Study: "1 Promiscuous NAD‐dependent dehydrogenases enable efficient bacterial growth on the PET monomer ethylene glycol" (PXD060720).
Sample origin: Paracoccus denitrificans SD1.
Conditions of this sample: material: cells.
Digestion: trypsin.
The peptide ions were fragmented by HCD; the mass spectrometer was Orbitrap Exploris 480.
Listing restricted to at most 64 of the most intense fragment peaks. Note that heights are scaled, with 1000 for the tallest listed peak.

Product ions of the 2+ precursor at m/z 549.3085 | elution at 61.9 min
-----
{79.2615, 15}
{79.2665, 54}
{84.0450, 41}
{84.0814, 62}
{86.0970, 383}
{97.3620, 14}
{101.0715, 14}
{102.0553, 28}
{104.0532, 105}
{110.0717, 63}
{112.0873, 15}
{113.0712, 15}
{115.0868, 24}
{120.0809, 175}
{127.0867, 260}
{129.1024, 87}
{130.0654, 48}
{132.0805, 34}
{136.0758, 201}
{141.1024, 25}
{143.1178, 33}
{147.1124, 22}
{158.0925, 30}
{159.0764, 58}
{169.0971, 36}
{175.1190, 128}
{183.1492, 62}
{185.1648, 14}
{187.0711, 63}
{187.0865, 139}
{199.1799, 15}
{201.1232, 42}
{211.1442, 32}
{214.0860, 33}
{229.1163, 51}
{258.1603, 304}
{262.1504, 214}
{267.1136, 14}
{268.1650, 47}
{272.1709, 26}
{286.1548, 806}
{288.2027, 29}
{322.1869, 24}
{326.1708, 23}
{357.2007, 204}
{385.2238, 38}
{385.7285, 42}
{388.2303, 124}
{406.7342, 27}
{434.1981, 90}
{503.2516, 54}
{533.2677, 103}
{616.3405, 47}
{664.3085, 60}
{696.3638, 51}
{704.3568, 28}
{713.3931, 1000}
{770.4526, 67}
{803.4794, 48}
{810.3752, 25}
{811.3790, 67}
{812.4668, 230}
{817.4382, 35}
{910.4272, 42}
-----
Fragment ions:
86.10  Imm-L/I
112.09  Imm-R-NH3
158.09  y1-NH3
159.08  int DA-CO
175.12  y1
183.15  int PL-CO
187.07  int DA
201.12  int LD-CO
211.14  int PL
229.12  int LD
258.16  a2
286.15  b2
326.17  int PLD
357.20  y7++
385.22  b3
388.23  y4
406.73  y8++
503.25  y5
616.34  y6
696.36  y7-NH3
713.39  y7
812.47  y8
Hits: {"VWVPLDAAAR": "99%"}
PTMs: none
Theoretical neutral mass: 1096.6029 Da
Cleavages seen: 6 of 9
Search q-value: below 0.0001
Source protein: Formate dehydrogenase beta subunit (Pden_2857, A1B5Z7)
Observed mass: 1096.602 Da
Order taken from the database: V1-W2